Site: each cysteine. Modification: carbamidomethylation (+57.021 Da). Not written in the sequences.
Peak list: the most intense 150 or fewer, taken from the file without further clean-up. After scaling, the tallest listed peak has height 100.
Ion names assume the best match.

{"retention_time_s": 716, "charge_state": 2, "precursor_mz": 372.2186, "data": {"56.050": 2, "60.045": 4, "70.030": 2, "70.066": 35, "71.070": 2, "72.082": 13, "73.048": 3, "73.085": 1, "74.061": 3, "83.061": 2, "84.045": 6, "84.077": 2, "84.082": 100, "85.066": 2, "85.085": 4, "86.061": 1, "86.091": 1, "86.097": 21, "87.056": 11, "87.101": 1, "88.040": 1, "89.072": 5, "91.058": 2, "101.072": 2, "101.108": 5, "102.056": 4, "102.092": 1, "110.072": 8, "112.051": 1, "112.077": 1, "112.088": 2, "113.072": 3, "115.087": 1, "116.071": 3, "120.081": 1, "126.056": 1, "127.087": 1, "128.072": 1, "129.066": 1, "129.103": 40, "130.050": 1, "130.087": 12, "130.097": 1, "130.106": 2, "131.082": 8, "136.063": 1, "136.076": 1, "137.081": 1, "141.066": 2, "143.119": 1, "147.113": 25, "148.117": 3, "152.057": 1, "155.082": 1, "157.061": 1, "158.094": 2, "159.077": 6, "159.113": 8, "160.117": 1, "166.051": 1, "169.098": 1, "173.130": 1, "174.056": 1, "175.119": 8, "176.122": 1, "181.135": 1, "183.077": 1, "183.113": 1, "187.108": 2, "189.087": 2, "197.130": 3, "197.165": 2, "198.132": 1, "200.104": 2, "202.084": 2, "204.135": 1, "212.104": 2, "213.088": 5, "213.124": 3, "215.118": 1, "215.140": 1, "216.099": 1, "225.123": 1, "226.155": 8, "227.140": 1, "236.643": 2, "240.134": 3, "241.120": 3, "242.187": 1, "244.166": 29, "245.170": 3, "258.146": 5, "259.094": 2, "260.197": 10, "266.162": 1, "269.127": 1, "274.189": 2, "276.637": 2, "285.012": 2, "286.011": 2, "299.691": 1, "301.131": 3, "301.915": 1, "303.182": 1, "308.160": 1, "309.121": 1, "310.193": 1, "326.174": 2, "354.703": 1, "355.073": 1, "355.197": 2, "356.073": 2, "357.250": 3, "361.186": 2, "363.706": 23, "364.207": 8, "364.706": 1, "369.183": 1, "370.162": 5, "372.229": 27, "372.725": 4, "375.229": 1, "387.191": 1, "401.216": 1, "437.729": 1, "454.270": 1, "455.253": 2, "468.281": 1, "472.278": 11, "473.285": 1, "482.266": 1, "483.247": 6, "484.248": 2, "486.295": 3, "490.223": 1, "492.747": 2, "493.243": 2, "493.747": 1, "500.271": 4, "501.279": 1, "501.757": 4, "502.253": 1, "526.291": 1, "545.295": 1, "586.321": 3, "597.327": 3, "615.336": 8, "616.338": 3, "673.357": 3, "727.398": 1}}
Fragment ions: imm P 70.066; imm P isotope 71.070; imm V 72.082; imm V isotope 73.085; a1 74.061; imm E-H2O 84.045; imm K-NH3 84.082; imm K-NH3 isotope 85.085; imm L/I 86.097; imm L/I isotope 87.101; imm K 101.108; imm E 102.056; y1-H2O 129.103; y1-NH3 130.087; a2 131.082; b2-H2O 141.066; y1 147.113; y1 isotope 148.117; b2 159.077; y2-H2O 226.155; y2-NH3 227.140; b3-H2O 240.134; y2 244.166; y2 isotope 245.170; b3 258.146; y3-H2O 355.197; prec-NH3^2 363.706; prec-NH3^2 isotope 364.207; prec-NH3^2 2nd isotope 364.706; y4-H2O 468.281; a5 472.278; a5 isotope 473.285; b5-H2O 482.266; y4 486.295; b5 500.271; b5 isotope 501.279; b6 597.327
Top hit: TGVLEPK (weak)

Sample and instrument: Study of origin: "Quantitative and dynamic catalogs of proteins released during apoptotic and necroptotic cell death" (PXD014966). This one is from Homo sapiens. Conditions of this sample: treatment: vehicle (DMSO); time: 7 h; method: label-free. Peptides were produced with trypsin as the protease. The peptide ions were fragmented by HCD.